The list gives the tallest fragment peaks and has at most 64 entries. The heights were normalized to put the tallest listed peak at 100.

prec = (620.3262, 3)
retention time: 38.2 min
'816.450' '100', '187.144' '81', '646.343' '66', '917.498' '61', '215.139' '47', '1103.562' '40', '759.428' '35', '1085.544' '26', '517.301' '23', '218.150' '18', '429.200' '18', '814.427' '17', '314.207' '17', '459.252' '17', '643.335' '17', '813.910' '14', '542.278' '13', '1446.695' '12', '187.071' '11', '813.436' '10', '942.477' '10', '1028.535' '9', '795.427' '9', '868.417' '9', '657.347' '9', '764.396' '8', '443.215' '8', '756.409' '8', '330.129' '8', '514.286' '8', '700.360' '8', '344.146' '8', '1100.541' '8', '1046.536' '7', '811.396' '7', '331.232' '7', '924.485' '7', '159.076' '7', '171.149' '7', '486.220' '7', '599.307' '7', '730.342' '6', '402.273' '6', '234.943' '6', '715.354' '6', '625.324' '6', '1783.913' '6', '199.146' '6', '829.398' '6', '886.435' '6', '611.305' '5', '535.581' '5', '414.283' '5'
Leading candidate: TIVVDDLGETGLEDAIAK
Chance of being right: 99%
Lower-ranked matches: n/a
Modifications: none | Elemental formula: C80H135N19O31 | Monoisotopic mass: 1857.9571 Da | Precursor error: -0.2 ppm | Explained intensity: 83% | From protein: 30S ribosomal protein S1 (rpsA, A0A0D8FSJ1) | Protein's organism: Ferrimicrobium acidiphilum | Specificity: one end was not made by the enzyme | Residues whose order the peaks leave open: T1-I2, A17-K18
Interpreted peaks:
m/z 159.08: TG internal
m/z 171.15: VV-CO internal
m/z 187.07: GE internal
m/z 187.14: a2
m/z 199.15: VV internal
m/z 215.14: b2
m/z 218.15: y2
m/z 314.21: b3
m/z 330.13: VDD internal
m/z 331.23: y3
m/z 344.15: DDL internal
m/z 402.27: y4
m/z 429.20: VVDD internal
m/z 443.22: VDDL internal
m/z 459.25: y9++
m/z 517.30: y5
m/z 625.32: b6-H2O
m/z 643.34: b6
m/z 646.34: y6
m/z 756.41: b7
m/z 759.43: y7
m/z 795.43: b8-H2O
m/z 813.44: b8
m/z 813.91: y16-H2O++
m/z 816.45: y8
m/z 917.50: y9
m/z 942.48: b9
m/z 1028.54: y10-H2O
m/z 1046.54: y10
m/z 1085.54: y11-H2O
m/z 1100.54: b11
m/z 1103.56: y11
m/z 1446.70: y14

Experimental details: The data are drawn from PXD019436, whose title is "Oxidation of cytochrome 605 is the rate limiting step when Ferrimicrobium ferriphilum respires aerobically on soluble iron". Sample: Ferrimicrobium acidiphilum DSM 19497. Sample details: strain: DSM 19497; material: cells. The proteins were cleaved with trypsin. Note that the data were acquired on Orbitrap Fusion with HCD fragmentation.